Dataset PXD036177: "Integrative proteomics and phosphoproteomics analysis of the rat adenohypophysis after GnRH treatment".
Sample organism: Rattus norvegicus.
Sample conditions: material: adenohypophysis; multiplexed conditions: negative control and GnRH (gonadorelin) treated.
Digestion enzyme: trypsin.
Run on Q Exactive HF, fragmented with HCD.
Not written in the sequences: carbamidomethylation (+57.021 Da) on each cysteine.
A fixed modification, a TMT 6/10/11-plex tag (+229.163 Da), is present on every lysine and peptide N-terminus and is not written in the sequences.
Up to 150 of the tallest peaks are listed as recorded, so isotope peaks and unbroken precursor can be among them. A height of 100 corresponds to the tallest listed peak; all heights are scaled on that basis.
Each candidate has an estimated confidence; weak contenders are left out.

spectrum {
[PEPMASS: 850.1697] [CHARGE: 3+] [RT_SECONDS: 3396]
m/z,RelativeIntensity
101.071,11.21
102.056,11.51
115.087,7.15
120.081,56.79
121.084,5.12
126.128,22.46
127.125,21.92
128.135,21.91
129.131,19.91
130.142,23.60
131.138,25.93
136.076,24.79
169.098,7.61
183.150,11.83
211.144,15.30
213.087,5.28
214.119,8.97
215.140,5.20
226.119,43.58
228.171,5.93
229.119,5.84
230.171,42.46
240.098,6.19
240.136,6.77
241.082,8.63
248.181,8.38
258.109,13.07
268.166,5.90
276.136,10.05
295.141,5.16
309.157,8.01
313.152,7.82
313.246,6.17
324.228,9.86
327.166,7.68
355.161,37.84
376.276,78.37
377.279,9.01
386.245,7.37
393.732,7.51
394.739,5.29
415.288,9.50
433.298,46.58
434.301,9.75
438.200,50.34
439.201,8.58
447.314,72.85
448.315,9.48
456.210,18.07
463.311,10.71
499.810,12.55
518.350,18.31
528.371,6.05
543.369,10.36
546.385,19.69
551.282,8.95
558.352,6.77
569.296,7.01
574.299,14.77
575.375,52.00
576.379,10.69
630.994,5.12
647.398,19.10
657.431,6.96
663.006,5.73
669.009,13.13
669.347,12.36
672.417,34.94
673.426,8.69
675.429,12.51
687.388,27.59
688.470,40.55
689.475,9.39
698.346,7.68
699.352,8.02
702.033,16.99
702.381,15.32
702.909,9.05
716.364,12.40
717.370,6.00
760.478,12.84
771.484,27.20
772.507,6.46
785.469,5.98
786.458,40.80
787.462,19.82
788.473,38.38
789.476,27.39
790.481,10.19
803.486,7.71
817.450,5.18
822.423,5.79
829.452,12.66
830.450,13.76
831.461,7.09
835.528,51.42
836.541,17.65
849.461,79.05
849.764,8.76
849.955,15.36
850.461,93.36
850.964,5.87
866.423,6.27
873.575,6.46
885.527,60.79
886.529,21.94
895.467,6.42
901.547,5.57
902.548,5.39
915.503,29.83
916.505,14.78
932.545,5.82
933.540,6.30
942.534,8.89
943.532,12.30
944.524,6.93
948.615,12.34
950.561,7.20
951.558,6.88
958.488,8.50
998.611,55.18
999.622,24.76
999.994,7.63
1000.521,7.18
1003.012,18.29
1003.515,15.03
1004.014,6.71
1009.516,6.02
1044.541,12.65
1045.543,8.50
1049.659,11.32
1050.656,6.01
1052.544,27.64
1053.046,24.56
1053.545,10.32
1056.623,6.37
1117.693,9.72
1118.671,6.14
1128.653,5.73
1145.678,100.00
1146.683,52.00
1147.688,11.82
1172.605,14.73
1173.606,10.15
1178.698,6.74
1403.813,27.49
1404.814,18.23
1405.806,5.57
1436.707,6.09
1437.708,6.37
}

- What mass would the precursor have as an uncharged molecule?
  M = (m/z − 1.00728) × 3 = 2547.487 Da.

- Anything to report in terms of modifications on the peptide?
  Modifications to report: none.

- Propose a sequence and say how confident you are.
  SLLEVNLFPQETLFLQAK [99%]

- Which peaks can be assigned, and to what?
  m/z 101.071: immonium Q
m/z 102.056: immonium E
m/z 120.081: immonium F
m/z 121.084: immonium F iso1
m/z 126.128: reporter ion
m/z 127.125: reporter ion
m/z 128.135: reporter ion
m/z 129.131: reporter ion
m/z 130.142: reporter ion
m/z 131.138: reporter ion
m/z 230.171: cleaved tag
m/z 355.161: int. PQE
m/z 376.276: y1
m/z 377.279: y1 iso1
m/z 447.314: y2
m/z 448.315: y2 iso1
m/z 456.210: int. PQET
m/z 543.369: b3
m/z 558.352: y3-NH3
m/z 569.296: int. PQETL
m/z 575.375: y3
m/z 576.379: y3 iso1
m/z 672.417: b4
m/z 673.426: b4 iso1
m/z 716.364: int. PQETLF
m/z 717.370: int. PQETLF iso1
m/z 771.484: b5
m/z 835.528: y5
m/z 885.527: b6
m/z 886.529: b6 iso1
m/z 948.615: y6
m/z 998.611: b7
m/z 999.622: b7 iso1
m/z 1049.659: y7
m/z 1050.656: y7 iso1
m/z 1128.653: b8-NH3
m/z 1145.678: b8
m/z 1146.683: b8 iso1
m/z 1147.688: b8 iso2
m/z 1178.698: y8
m/z 1403.813: y10
m/z 1404.814: y10 iso1
m/z 1405.806: y10 iso2

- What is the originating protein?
  FAS-associated factor 1 (Faf1, A6JYZ8), residues 631 to 648.

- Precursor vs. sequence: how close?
  The calculated m/z equals 850.1645; accordingly, the error equals +6.1 ppm.

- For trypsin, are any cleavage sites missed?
  No missed cleavages.